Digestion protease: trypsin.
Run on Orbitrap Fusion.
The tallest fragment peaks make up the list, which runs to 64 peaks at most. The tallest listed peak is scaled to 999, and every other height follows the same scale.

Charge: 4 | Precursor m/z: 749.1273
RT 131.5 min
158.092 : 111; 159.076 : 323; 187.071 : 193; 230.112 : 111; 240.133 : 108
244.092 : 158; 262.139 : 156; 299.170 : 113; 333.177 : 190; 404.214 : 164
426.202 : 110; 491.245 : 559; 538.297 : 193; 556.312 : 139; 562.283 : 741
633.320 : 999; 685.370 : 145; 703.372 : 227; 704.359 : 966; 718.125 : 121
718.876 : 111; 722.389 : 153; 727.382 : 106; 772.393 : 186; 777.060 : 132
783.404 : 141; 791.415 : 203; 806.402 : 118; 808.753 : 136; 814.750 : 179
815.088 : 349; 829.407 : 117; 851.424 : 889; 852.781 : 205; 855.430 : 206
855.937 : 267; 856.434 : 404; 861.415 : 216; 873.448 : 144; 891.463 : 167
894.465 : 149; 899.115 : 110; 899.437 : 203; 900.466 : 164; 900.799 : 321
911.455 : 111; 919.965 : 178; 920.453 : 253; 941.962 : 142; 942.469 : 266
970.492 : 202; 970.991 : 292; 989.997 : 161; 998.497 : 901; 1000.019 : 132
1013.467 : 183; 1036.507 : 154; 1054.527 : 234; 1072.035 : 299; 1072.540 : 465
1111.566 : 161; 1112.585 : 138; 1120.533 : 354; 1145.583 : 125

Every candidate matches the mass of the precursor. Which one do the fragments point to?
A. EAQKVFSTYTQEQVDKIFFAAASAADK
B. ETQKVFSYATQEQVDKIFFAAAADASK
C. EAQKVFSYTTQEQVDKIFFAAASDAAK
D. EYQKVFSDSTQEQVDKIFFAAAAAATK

Candidate A, EAQKVFSTYTQEQVDKIFFAAASAADK. Matches among the b and y ions: 23 for A, 16 for B, 19 for C and 0 for D.

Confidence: very high
Peak assignments: 159.076 is int(AS); 187.071 is int(AD); 230.112 is int(TQ); 262.139 is y2; 333.177 is y3; 404.214 is y4; 491.245 is y5; 538.297 is b5-H2O; 556.312 is b5; 562.283 is y6; 633.320 is y7; 685.370 is b6-H2O; 703.372 is b6; 704.359 is y8; 718.876 is y14-NH3^2+; 727.382 is y14^2+; 772.393 is b7-H2O; 791.415 is y15^2+; 851.424 is y9; 855.937 is y16^2+; 856.434 is y16^2+ M+1; 873.448 is b8-H2O; 891.463 is b8; 911.455 is b25^3+; 919.965 is y17^2+; 941.962 is b16^2+; 942.469 is b16^2+ M+1; 970.492 is y18^2+; 970.991 is y18^2+ M+1; 989.997 is b17-NH3^2+; 998.497 is y10; 1036.507 is b9-H2O; 1054.527 is b9; 1072.035 is b18^2+; 1072.540 is b18^2+ M+1; 1111.566 is y11; 1145.583 is b19^2+